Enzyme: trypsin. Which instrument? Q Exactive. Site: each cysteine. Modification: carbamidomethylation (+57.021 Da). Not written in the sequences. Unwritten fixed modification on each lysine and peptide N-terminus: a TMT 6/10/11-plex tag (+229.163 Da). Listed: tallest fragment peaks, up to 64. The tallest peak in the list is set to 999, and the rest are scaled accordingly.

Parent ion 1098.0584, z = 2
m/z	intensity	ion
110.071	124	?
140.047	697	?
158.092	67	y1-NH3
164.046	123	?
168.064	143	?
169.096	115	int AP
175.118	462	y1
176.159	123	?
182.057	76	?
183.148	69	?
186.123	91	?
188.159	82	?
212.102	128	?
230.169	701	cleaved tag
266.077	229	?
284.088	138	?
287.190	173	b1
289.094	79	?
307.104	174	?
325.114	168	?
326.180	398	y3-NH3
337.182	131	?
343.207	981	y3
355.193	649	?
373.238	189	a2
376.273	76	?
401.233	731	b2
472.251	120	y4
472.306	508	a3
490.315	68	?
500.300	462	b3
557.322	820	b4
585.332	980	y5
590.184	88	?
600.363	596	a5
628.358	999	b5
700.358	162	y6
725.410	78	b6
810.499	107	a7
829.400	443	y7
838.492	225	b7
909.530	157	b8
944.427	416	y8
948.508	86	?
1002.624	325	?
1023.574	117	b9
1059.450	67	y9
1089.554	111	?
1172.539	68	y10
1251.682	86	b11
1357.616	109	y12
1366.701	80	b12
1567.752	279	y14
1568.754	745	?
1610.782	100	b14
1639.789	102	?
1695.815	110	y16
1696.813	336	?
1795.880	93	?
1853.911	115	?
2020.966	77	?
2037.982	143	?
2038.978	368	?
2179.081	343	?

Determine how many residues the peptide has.
It has 19 residues.

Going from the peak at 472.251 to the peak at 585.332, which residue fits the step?
The two peaks differ by 113.081; this matches leucine or isoleucine (L/I), residue mass 113.084.

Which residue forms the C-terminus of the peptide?
The residue is arginine (R).

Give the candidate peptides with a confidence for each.
1) GNVGAPLANLDDEDLEPAR - 0.99

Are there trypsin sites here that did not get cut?
Missed sites: 0.